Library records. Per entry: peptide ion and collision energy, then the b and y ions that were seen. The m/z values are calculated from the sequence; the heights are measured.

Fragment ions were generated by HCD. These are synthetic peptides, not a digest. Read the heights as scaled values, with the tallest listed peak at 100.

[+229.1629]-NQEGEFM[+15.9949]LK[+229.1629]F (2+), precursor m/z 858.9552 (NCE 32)
- 344.213 (58%) <b1>
- 472.272 (45%) <b2>
- 523.344 (70%) <y2>
- 601.314 (85%) <b3>
- 636.428 (40%) <y3>
- 658.336 (21%) <b4>
- 776.416 (100%) <b9^2+>
- 783.464 (15%) <y4>
- 787.378 (94%) <b5>
- 930.532 (15%) <y5>
- 934.447 (61%) <b6>
- 1081.482 (28%) <b7>
- 1116.596 (36%) <y7>
- 1194.566 (18%) <b8>
- 1245.639 (21%) <y8>
- 1373.697 (13%) <y9>

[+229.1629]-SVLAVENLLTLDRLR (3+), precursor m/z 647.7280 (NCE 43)
- 175.119 (50%) <y1>
- 222.656 (85%) <y3^2+>
- 280.169 (3%) <y4^2+>
- 288.203 (25%) <y2>
- 317.202 (28%) <b1>
- 336.711 (3%) <y5^2+>
- 387.235 (7%) <y6^2+>
- 416.271 (42%) <b2>
- 443.777 (7%) <y7^2+>
- 444.304 (23%) <y3>
- 500.319 (4%) <y8^2+>
- 529.355 (55%) <b3>
- 557.341 (10%) <y9^2+>
- 559.331 (2%) <y4>
- 600.392 (100%) <b4>
- 621.862 (2%) <y10^2+>
- 672.415 (2%) <y5>
- 699.460 (36%) <b5>
- 706.915 (2%) <y12^2+>
- 763.457 (3%) <y13^2+>
- 773.463 (5%) <y6>
- 812.991 (1%) <y14^2+>
- 827.490 (6%) <b13^2+>
- 828.503 (25%) <b6>
- 884.033 (2%) <b14^2+>
- 886.547 (3%) <y7>
- 942.546 (17%) <b7>
- 1055.630 (3%) <b8>

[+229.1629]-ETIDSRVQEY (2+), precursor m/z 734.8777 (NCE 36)
- 182.081 (7%) <y1>
- 359.213 (19%) <b1>
- 439.182 (1%) <y3>
- 460.260 (17%) <b2>
- 466.256 (8%) <b6^2+>
- 515.790 (2%) <b7^2+>
- 538.251 (1%) <y4>
- 573.345 (14%) <b3>
- 579.819 (4%) <b8^2+>
- 644.341 (9%) <b9^2+>
- 688.371 (79%) <b4>
- 694.352 (3%) <y5>
- 775.404 (8%) <b5>
- 781.384 (100%) <y6>
- 931.505 (1%) <b6>
- 1009.495 (5%) <y8>
- 1110.543 (15%) <y9>

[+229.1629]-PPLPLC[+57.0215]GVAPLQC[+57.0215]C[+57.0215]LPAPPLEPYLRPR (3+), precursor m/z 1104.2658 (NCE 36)
- 175.119 (12%) <y1>
- 272.172 (17%) <y2>
- 327.223 (5%) <b1>
- 401.240 (29%) <y6^2+>
- 424.276 (3%) <b2>
- 428.273 (4%) <y3>
- 537.360 (51%) <b3>
- 570.830 (5%) <y9^2+>
- 619.356 (37%) <y10^2+>
- 703.401 (19%) <y12^2+>
- 704.420 (8%) <y5>
- 747.497 (13%) <b5>
- 759.943 (5%) <y13^2+>
- 801.473 (37%) <y6>
- 907.527 (10%) <b6>
- 919.974 (4%) <y15^2+>
- 930.516 (4%) <y7>
- 964.549 (23%) <b7>
- 1040.545 (9%) <y17^2+>
- 1043.600 (4%) <y8>
- 1063.617 (45%) <b8>
- 1089.072 (9%) <y18^2+>
- 1124.590 (10%) <y19^2+>
- 1134.654 (100%) <b9>
- 1140.652 (8%) <y9>
- 1202.635 (6%) <y21^2+>
- 1237.705 (27%) <y10>
- 1282.650 (4%) <y22^2+>
- 1308.742 (5%) <y11>
- 1344.791 (13%) <b11>
- 1387.719 (24%) <y24^2+>
- 1405.795 (30%) <y12>
- 1472.850 (5%) <b12>
- 1492.787 (14%) <y26^2+>
- 1568.839 (6%) <b26^2+>

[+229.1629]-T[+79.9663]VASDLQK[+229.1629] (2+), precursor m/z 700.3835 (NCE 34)
- 376.276 (72%) <y1>
- 411.184 (58%) <b1>
- 504.334 (37%) <y2>
- 510.253 (10%) <b2>
- 581.290 (17%) <b3>
- 617.418 (100%) <y3>
- 732.445 (20%) <y4>
- 783.349 (23%) <b5>
- 819.477 (40%) <y5>
- 890.514 (61%) <y6>
- 896.433 (4%) <b6>
- 989.583 (54%) <y7>
- 1024.491 (4%) <b7>

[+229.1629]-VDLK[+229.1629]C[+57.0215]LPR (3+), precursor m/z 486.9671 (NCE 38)
- 175.119 (27%) <y1>
- 272.172 (20%) <y2>
- 329.239 (13%) <b1>
- 385.256 (7%) <y3>
- 444.266 (60%) <b2>
- 457.807 (73%) <b4^2+>
- 508.318 (100%) <y6^2+>
- 537.823 (87%) <b5^2+>
- 545.286 (7%) <y4>
- 565.831 (33%) <y7^2+>
- 594.365 (53%) <b6^2+>

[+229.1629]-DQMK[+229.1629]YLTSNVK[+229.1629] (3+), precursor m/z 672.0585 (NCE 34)
- 345.197 (63%) <b1>
- 376.276 (100%) <y1>
- 473.256 (25%) <b2>
- 475.344 (27%) <y2>
- 481.281 (50%) <b4^2+>
- 562.812 (63%) <b5^2+>
- 589.387 (27%) <y3>
- 604.296 (22%) <b3>
- 619.354 (73%) <b6^2+>
- 669.878 (38%) <b7^2+>
- 676.419 (55%) <y4>
- 705.940 (12%) <y8^2+>
- 713.394 (10%) <b8^2+>
- 770.416 (36%) <b9^2+>
- 777.467 (61%) <y5>
- 819.950 (17%) <b10^2+>
- 835.489 (16%) <y10^2+>
- 890.551 (28%) <y6>
- 961.554 (9%) <b4>
- 1053.614 (17%) <y7>

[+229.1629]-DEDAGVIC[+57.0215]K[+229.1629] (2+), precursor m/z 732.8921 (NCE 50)
- 345.197 (100%) <b1>
- 376.276 (37%) <y1>
- 474.240 (21%) <b2>
- 536.306 (16%) <y2>
- 589.267 (93%) <b3>
- 649.390 (8%) <y3>
- 660.304 (26%) <b4>
- 717.325 (57%) <b5>
- 816.394 (9%) <b6>
- 929.478 (4%) <b7>

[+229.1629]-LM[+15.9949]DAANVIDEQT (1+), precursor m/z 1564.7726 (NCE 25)
- 343.254 (8%) <b1>
- 490.290 (10%) <b2>
- 605.317 (71%) <b3>
- 676.354 (22%) <b4>
- 747.391 (36%) <b5>
- 818.389 (2%) <y7>
- 861.434 (37%) <b6>
- 960.502 (89%) <b7>
- 1073.586 (84%) <b8>
- 1188.613 (100%) <b9>
- 1222.526 (4%) <y11>
- 1317.656 (50%) <b10>
- 1445.714 (54%) <b11>

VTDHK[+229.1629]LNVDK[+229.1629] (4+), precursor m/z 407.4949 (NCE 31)
- 201.123 (5%) <b2>
- 227.108 (2%) <b4^2+>
- 346.536 (3%) <b7^3+>
- 376.276 (100%) <y1>
- 405.737 (32%) <b5^2+>
- 437.943 (7%) <y7^3+>
- 453.209 (2%) <b4>
- 462.279 (22%) <b6^2+>
- 476.285 (5%) <y8^3+>
- 491.303 (92%) <y2>
- 509.968 (14%) <y9^3+>
- 519.301 (65%) <b7^2+>
- 587.882 (8%) <y6^2+>
- 590.371 (15%) <y3>
- 626.348 (1%) <b9^2+>
- 704.414 (8%) <y4>
- 817.498 (4%) <y5>